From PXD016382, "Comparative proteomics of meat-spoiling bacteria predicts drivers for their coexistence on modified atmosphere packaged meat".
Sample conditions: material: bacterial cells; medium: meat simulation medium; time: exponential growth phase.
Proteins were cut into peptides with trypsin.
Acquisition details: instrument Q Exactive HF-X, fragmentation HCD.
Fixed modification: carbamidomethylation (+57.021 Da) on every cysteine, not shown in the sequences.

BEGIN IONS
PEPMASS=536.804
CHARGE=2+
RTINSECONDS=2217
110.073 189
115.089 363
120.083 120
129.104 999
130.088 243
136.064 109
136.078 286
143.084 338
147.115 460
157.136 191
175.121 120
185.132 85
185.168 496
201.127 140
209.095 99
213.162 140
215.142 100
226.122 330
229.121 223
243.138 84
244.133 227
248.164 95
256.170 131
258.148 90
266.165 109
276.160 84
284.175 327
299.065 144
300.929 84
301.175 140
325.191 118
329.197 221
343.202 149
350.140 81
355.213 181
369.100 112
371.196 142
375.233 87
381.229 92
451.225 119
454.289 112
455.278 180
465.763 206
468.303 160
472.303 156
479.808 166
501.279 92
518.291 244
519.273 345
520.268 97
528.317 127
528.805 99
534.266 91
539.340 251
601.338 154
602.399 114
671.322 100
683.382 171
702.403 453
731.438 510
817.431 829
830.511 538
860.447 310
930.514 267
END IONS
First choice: AAIDYALAHK (99%)
PTMs: none | Share of listed intensity explained: 47% | Bond coverage: 9 of 9 | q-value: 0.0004 | From protein: Isocitrate dehydrogenase [NADP] (icd, A0A1D2KYG9) | Neutral mass: 1071.593 Da | Order not shown by the fragments: none
Assigned peaks: y1 at 147.115; y2 at 284.175; y3 at 355.213; y4 at 468.303; y5 at 539.340; y6 at 702.403; y7 at 817.431; y8 at 930.514; y8²⁺ at 465.763; y9²⁺ at 501.279; b2 at 143.084; b3 at 256.170; b4 at 371.196; b5 at 534.266; y1-H2O at 129.104; y1-NH3 at 130.088; y2-H2O at 266.165; a2 at 115.089; a4 at 343.202; internal DYA at 350.140; imm(H) at 110.073; imm(Y) at 136.078